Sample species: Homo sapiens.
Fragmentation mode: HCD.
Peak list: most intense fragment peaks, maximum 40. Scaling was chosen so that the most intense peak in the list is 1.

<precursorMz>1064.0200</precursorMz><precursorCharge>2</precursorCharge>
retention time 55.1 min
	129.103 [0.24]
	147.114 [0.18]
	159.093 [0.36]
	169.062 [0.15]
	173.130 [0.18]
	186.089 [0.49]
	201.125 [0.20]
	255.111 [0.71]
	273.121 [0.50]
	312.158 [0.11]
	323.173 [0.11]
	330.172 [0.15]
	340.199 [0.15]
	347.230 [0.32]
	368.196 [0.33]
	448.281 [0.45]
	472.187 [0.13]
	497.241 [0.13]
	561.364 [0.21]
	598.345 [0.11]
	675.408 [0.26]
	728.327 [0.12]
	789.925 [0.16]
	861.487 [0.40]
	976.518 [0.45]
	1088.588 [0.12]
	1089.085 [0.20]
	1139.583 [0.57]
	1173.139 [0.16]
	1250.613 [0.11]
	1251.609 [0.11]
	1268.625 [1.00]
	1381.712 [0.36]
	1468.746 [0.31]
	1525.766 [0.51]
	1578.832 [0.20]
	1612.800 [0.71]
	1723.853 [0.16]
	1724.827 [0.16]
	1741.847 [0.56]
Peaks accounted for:
y1: 147.114
y3: 347.230
y4: 448.281
y5: 561.364
y6: 675.408
y7: 861.487
y8: 976.518
y9: 1139.583
y10: 1268.625
y11: 1381.712
y12: 1468.746
y13: 1525.766
y14: 1612.800
y15: 1741.847
b2: 186.089
b3: 273.121
y1-18: 129.103
y10-18: 1250.613
y10-17: 1251.609
y15-17: 1724.827
b2-17: 169.062
b3-18: 255.111
b4-18: 368.196
b5-18: 497.241
b8-18: 728.327
int(SI-28): 173.130
int(SI): 201.125
immonium W: 159.093
ID: GQSIESGSIEYDWNLTSLK [very high, 99%]
Elemental formula: C93H143N23O34; Calculated mass: 2126.0168 Da; Precursor mass error: +4.1 ppm; Share of listed intensity explained: 85%; Protein: Calreticulin-3 (CALR3, Q96L12); Location: 188-206; Species: Homo sapiens; Measured neutral mass: 2126.025 Da; Order taken from the database: G1-Q2, S17-L18